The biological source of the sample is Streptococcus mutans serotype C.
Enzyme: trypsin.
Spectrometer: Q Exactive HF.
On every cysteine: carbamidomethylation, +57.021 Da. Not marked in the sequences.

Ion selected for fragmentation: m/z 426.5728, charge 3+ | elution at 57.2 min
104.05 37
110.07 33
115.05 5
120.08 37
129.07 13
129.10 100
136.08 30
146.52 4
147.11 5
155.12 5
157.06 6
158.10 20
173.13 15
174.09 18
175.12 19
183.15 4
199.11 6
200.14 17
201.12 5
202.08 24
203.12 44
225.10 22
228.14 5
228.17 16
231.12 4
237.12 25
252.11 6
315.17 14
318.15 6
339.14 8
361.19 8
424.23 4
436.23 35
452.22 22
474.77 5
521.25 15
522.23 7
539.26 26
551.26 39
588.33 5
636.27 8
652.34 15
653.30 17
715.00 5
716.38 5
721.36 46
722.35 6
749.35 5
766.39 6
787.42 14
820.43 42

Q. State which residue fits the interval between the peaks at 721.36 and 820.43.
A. The peaks are 99.07 apart, matching valine (V) with residue mass 99.07.

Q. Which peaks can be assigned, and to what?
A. y1 +R 175.12; y4 +GFG 436.23; y5 +N[+0.9840] 551.26; y7 +GI 721.36; y7^2 361.19; y8 +V 820.43; y9^2 +K 474.77; b2 +MV 231.12; a2 203.12; immonium M 104.05; immonium F 120.08

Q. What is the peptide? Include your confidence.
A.
#1 MVVKVGIN[+0.9840]GFGR - 99%

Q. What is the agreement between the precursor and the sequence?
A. The calculated m/z is 426.5727, so the error is +0.3 ppm.

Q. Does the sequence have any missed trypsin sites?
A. Cleavage was missed after K4, for a total of 1.

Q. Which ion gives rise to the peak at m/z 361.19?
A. Assignment for m/z 361.19: y7^2, i.e. the last 7 residues (GINGFGR), charge 2+.

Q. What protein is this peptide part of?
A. Glyceraldehyde-3-phosphate dehydrogenase (gap, A0AAX1K1K3), residues 1 to 12.